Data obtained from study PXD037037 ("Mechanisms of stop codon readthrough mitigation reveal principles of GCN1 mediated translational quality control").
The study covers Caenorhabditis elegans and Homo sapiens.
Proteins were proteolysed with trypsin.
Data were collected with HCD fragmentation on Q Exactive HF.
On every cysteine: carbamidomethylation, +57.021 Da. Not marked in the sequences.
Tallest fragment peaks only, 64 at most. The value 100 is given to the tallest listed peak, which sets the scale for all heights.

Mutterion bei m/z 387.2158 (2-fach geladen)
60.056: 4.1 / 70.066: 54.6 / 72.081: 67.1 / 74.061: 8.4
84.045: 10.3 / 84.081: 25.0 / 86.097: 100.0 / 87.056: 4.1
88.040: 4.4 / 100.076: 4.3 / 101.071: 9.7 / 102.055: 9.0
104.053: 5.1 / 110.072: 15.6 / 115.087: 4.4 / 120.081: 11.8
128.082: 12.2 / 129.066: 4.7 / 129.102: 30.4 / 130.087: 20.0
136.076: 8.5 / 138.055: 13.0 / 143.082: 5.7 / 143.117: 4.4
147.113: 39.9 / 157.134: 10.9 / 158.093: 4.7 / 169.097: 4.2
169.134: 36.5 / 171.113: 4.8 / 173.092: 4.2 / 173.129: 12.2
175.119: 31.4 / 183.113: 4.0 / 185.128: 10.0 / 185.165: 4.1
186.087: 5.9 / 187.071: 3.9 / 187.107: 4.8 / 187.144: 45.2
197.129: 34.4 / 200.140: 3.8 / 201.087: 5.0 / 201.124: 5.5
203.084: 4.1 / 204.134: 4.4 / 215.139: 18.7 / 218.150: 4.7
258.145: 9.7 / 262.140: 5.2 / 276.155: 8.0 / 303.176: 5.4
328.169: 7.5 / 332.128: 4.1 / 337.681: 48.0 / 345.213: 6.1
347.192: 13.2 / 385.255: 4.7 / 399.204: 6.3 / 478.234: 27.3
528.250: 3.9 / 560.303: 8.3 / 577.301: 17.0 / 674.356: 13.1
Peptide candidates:
#1 VPVMAEK	99%
Elemental formula: C34H60N8O10S | Error: +2.2 ppm | Matched intensity: 54% | Bonds covered: 6 of 6 | Taxon: Caenorhabditis elegans | Precursor neutral mass: 772.417 Da
Peaks accounted for: 147.113 is y(1)+, 276.155 is y(2)+, 347.192 is y(3)+, 478.234 is y(4)+, 577.301 is y(5)+, 674.356 is y(6)+, 337.681 is y(6)++, 197.129 is b(2)+, 129.102 is y(1)-H2O+, 130.087 is y(1)-NH3+, 258.145 is y(2)-H2O+, 169.134 is a(2)+, 173.092 is AE-CO internal, 201.087 is AE internal, 203.084 is MA internal, 328.169 is PVM internal, 332.128 is MAE internal, 399.204 is PVMA internal, 528.250 is PVMAE internal, 70.066 is imm P, 72.081 is imm V, 84.045 is imm E-H2O, 84.081 is imm K-NH3, 102.055 is imm E, 104.053 is imm M